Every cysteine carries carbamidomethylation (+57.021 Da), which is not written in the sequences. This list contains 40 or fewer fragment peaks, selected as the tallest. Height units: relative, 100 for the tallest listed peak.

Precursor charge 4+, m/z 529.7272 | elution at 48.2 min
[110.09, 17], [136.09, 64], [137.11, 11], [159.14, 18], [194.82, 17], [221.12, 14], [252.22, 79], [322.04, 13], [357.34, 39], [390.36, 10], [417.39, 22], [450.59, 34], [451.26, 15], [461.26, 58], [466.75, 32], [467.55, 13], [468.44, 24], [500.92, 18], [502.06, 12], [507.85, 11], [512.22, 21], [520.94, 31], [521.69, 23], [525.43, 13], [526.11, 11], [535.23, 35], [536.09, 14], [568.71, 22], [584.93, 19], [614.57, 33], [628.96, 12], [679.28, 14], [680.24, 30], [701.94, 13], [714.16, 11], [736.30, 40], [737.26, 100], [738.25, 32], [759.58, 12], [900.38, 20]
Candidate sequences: {"DCHGEDFSVHVTNDDRGR": 0.99}
Elemental formula: C84H126N30O33S | Mass error: -1.3 ppm | Bonds covered: 10 of 17 | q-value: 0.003 | From protein: Kielin/chordin-like protein (Kcp, Q3U492) | Position in protein: 1243-1260 | Organism: Mus musculus | Stretches of unproven order: D1-C2, G4-E5, F7-S8, T12-D14, R16-R18
Peak identities: 252.22 (y4 2+) | 357.34 (y9 3+) | 535.23 (y9 2+) | 614.57 (y16 3+) | 466.75 (y8 2+) | 468.44 (y12 3+) | 417.39 (y7 2+) | 568.71 (y15 3+) | 584.93 (y10 2+) | 110.09 (imm H) | 194.82 (y3 2+) | 701.94 (y12 2+) | 525.43 (p-H2O 4+) | 759.58 (y13 2+) | 714.16 (b6) | 390.36 (y10 3+)

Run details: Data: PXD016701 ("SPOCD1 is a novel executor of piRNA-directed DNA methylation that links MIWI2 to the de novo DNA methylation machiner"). The biological material was derived from Mus musculus. The sample: material: foetal testis; time: embryonic day 16.5; genotype: wild type; treatment: benzonase; extract: anti-HA immunoprecipitation. The protease here was trypsin. MS/MS on Orbitrap Fusion Lumos, fragmentation by HCD. Low-resolution MS/MS; allow 0.5 m/z on fragment masses.